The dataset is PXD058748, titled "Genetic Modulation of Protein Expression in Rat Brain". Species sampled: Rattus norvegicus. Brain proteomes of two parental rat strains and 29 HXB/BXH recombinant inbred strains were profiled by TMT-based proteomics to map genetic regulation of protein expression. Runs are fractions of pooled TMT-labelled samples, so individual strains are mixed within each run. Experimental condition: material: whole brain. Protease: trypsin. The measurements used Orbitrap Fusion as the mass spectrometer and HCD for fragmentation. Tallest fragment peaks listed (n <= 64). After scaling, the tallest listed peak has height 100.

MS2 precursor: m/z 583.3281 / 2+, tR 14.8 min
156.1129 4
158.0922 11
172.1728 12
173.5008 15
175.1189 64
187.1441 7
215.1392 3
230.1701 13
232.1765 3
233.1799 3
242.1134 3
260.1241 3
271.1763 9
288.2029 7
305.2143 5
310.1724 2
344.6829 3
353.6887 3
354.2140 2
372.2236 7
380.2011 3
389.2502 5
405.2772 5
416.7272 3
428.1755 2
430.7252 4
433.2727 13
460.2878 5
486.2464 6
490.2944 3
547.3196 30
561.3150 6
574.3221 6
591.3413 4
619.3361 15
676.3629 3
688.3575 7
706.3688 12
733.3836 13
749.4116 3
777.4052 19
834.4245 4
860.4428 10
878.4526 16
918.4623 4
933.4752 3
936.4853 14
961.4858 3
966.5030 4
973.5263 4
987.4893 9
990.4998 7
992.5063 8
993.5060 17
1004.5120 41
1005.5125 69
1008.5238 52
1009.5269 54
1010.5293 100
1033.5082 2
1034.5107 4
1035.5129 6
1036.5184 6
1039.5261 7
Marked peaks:
- 175.12: y1 +R
- 288.20: y2 +L
- 389.25: y3 +T
- 460.29: y4 +A
- 547.32: y5 +S
- 676.36: y6 +E
- 733.38: y7 +G
- 433.27: b1 +(+304.21)-Q
- 490.29: b2 +G
- 619.34: b3 +E
- 706.37: b4 +S
- 777.41: b5 +A
- 878.45: b6 +T
- 158.09: y1-NH3
- 271.18: y2-NH3
- 372.22: y3-NH3
- 688.36: b4-H2O
- 860.44: b6-H2O
- 973.53: b7-H2O
- 405.28: a1
- 591.34: a3
- 749.41: a5
- 574.32: precursor-H2O^2
- 242.11: internal SAT-H2O
- 260.12: internal SAT
- 305.21: whole tag
Likeliest peptide: (+304.21)-QGESATLR
Probability correct: 99%
Calculated mass: 1164.6423 Da | Mass error: -0.6 ppm | Intensity explained: 36%